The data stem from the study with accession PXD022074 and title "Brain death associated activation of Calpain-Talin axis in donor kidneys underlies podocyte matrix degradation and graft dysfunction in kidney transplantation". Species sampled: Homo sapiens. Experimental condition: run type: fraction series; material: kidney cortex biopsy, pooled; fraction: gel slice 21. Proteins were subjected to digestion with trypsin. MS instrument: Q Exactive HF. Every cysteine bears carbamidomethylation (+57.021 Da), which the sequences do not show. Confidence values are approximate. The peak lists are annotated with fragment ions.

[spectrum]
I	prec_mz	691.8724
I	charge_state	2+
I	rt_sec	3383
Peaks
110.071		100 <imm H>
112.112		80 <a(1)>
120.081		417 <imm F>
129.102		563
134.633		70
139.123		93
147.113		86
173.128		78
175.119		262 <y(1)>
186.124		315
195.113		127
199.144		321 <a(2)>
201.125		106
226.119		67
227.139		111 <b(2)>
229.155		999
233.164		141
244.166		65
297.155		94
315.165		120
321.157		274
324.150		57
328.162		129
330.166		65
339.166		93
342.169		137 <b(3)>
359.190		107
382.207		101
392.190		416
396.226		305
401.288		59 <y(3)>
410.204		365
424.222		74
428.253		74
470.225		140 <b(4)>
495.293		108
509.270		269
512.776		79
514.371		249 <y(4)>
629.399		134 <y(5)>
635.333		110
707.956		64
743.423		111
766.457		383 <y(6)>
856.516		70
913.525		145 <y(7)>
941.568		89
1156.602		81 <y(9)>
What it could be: {"(+26)-LSDQFHDILIR": "medium"}
Observed mass: 1381.730 Da